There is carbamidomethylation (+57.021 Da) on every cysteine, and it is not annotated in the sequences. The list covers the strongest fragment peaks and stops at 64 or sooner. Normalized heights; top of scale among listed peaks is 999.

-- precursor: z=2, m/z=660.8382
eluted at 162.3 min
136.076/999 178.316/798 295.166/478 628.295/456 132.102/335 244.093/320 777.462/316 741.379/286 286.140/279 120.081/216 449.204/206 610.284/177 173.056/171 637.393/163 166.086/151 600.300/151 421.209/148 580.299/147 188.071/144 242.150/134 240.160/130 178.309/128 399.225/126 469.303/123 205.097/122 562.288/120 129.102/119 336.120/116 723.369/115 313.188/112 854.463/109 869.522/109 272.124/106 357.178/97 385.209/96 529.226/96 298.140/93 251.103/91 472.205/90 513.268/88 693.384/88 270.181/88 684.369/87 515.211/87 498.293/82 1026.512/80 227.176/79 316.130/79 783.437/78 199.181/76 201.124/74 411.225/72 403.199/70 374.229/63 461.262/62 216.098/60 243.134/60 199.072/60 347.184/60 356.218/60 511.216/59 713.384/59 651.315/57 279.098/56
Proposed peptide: N(deam)GALDGVILGDYL
Probability correct: 99%
Other candidates: none found
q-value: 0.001; Order taken from the database: N1-G2, G10-D11
Matched peaks:
136.076/999 [imm. Y] 178.316/798 [none] 295.166/478 [y2] 628.295/456 [b7] 132.102/335 [y1] 244.093/320 [b3] 777.462/316 [none] 741.379/286 [b8] 286.140/279 [int. LDG] 120.081/216 [none] 449.204/206 [y4-H2O] 610.284/177 [b7-H2O] 173.056/171 [b2] 637.393/163 [none] 166.086/151 [none] 600.300/151 [a7] 421.209/148 [none] 580.299/147 [y5] 188.071/144 [none] 242.150/134 [int. GAL] 240.160/130 [none] 178.309/128 [none] 399.225/126 [int. ILGD] 469.303/123 [none] 205.097/122 [none] 562.288/120 [y5-H2O] 129.102/119 [none] 336.120/116 [int. GDY] 723.369/115 [b8-H2O] 313.188/112 [none] 854.463/109 [b9] 869.522/109 [none] 272.124/106 [int. DGV] 357.178/97 [b4] 385.209/96 [int. LDGV] 529.226/96 [b6] 298.140/93 [none] 251.103/91 [int. DY-CO] 472.205/90 [b5] 513.268/88 [none] 693.384/88 [y6] 270.181/88 [int. GVI] 684.369/87 [none] 515.211/87 [none] 498.293/82 [none] 1026.512/80 [b11] 227.176/79 [int. IL] 316.130/79 [none] 783.437/78 [none] 199.181/76 [int. IL-CO] 201.124/74 [none] 411.225/72 [none] 403.199/70 [none] 374.229/63 [none] 461.262/62 [none] 216.098/60 [a3] 243.134/60 [none] 199.072/60 [none] 347.184/60 [none] 356.218/60 [none] 511.216/59 [b6-H2O] 713.384/59 [a8] 651.315/57 [none] 279.098/56 [int. DY]

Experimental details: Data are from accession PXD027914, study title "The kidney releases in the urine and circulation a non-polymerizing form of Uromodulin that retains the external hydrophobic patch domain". The sample was obtained from Homo sapiens. Conditions of this sample: method: Orbitrap Fusion Lumos, chymotrypsin digest, EThcD. Digestion enzyme: chymotrypsin. MS/MS fragmentation: HCD.